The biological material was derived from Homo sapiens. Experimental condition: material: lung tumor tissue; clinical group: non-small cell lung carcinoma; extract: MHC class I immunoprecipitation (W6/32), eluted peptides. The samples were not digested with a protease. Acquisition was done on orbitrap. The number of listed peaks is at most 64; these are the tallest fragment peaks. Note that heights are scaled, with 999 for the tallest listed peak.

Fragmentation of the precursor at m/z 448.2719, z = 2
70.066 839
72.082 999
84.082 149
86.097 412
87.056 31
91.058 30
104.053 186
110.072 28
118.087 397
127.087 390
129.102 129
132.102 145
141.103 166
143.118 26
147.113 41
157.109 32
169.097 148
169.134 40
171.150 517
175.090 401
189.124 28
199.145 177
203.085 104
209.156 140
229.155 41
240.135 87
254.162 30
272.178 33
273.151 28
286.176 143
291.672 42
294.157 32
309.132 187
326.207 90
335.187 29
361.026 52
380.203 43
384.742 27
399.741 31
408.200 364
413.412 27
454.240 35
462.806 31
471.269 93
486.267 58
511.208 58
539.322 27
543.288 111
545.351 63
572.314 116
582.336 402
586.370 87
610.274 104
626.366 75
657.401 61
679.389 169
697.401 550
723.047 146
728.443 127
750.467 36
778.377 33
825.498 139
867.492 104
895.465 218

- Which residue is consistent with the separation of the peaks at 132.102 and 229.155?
  The match is proline (P): gap 97.053, residue mass 97.053.

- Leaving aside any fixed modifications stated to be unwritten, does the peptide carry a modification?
  None.

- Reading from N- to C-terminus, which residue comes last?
  Leucine or isoleucine, i.e. L/I.

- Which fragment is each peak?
  y(1) +L	132.10
y(2) +P	229.16
y(3) +G	286.18
y(6) +SPR	626.37
y(7) +A	697.40
b(2) +VV	199.15
y(7)-H2O	679.39
a(2)	171.15
internal PR	254.16
Imm-P	70.07
Imm-V	72.08
Imm-L/I	86.10

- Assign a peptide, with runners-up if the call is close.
  VVASPRGPL (very strong)

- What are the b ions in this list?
  b2.

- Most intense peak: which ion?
  m/z 72.082 represents Imm-V, namely the immonium ion of valine.

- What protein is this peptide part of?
  Small ribosomal subunit protein uS5m (MRPS5, P82675), residues 383 to 391.

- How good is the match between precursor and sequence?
  Against the calculated m/z of 448.2716, the error is +0.6 ppm.